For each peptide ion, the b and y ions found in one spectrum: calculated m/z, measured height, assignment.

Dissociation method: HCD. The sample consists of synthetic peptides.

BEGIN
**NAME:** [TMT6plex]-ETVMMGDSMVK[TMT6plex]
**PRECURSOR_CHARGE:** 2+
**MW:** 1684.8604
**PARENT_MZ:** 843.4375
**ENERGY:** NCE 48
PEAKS
1. 359.2128	100 b1+
2. 376.2757	18 y1+
3. 460.2605	79 b2+
4. 475.3441	5 y2+
5. 559.3289	29 b3+
6. 606.3846	1 y3+
7. 690.3694	13 b4+
8. 693.4167	2 y4+
9. 821.4099	2 b5+
10. 878.4313	1 b6+
11. 993.4583	4 b7+
END

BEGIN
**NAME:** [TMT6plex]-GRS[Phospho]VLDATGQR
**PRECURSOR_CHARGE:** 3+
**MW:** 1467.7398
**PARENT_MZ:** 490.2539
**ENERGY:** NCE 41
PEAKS
1. 175.1190	85 y1+
2. 222.1500	56 b2++
3. 287.1917	5 b1+
4. 303.1775	4 y2+
5. 305.6492	45 b3++
6. 360.1990	22 y3+
7. 461.2467	29 y4+
8. 469.2389	28 b6++
9. 532.2838	100 y5+
10. 647.3107	63 y6+
11. 647.8214	5 b10++
12. 760.3948	26 y7+
13. 859.4632	13 y8+
END

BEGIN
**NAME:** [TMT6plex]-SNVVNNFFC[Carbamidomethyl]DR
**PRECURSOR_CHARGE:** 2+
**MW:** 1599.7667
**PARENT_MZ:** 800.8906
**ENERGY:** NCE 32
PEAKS
1. 175.1190	100 y1+
2. 290.1459	8 y2+
3. 317.2022	27 b1+
4. 431.2452	40 b2+
5. 450.1765	8 y3+
6. 530.3136	51 b3+
7. 597.2449	9 y4+
8. 629.3820	42 b4+
9. 743.4249	27 b5+
10. 857.4678	30 b6+
11. 858.3563	8 y6+
12. 972.3992	27 y7+
13. 1004.5363	22 b7+
14. 1071.4677	24 y8+
15. 1151.6046	12 b8+
16. 1170.5360	9 y9+
17. 1284.5790	12 y10+
18. 1311.6354	2 b9+
19. 1426.6622	18 b10+
END

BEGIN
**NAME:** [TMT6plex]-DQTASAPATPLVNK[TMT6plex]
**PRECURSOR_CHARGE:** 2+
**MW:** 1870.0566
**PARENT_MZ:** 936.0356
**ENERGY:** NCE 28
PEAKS
1. 345.1971	17 b1+
2. 376.2757	18 y1+
3. 473.2557	15 b2+
4. 490.3187	30 y2+
5. 574.3034	17 b3+
6. 589.3871	12 y3+
7. 645.3405	29 b4+
8. 732.3726	37 b5+
9. 799.5239	55 y5+
10. 803.4097	81 b6+
11. 971.4995	10 b8+
12. 1068.6615	100 y8+
13. 1072.5472	29 b9+
14. 1139.6986	15 y9+
15. 1226.7306	19 y10+
16. 1297.7677	11 y11+
17. 1381.7524	11 b12+
END